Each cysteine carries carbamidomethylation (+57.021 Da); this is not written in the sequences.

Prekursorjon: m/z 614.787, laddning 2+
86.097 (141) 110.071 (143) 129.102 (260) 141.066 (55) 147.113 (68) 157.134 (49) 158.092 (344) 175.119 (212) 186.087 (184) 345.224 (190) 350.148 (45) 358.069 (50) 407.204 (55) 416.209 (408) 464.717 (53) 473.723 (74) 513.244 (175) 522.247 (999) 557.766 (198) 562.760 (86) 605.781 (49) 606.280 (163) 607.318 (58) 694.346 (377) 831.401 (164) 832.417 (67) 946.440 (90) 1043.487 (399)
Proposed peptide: NAPDHSFDAVR (prob. 99%)
Elemental formula: C52H77N17O18 | Calculated monoisotopic mass: 1227.5632 Da | Backbone bonds with an ion: 8 of 10 | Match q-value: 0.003 | From protein: Nitrogenase molybdenum-iron protein beta chain (nifK, Q0RAV6) | Species: Frankia alni | Observed mass: 1227.559 Da
Fragment assignments:
y9++ 522.247
y7++ 416.209
y9 1043.487
y6 694.346
a2 158.092
y1 175.119
y10++ 557.766
y3 345.224
b2 186.087
y9-H2O++ 513.244
y7 831.401
precursor-NH3++ 606.280
imm H 110.071
y8 946.440
y8++ 473.723
y5 607.318
y7-H2O++ 407.204
y8-H2O++ 464.717
precursor-H2O++ 605.781
int PDH 350.148

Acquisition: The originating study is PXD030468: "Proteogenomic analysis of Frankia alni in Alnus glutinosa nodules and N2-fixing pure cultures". Organism: Frankia alni. Conditions of this sample: strain: ACN14a. The sample was digested using trypsin. The instrument was Q Exactive HF.